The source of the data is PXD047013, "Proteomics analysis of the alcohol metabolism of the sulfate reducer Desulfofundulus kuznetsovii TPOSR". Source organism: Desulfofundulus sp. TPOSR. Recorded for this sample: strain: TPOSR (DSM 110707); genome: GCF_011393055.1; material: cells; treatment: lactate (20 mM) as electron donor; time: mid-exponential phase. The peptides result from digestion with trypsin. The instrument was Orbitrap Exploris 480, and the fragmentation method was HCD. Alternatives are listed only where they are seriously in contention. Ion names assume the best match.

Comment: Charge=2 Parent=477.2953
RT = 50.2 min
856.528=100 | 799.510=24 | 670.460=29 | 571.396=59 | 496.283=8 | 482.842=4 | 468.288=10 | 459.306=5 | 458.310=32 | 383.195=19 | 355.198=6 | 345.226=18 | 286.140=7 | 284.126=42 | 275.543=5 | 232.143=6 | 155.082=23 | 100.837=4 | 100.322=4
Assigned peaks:
y8	856.528
y5	571.396
b3	284.126
y4	458.310
y6	670.460
y7	799.510
b2	155.082
b4	383.195
y3	345.226
p-18^2+	468.288
b5	496.283
int. GEV	286.140
a4	355.198
y2	232.143
Likeliest peptide: PGEVLILGR - 99%
Mods: none
Molecular formula: C43H76N12O12
Calculated monoisotopic mass: 952.5706 Da
Error: +5.7 ppm
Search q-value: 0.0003
Peptide ends: one end was not made by the enzyme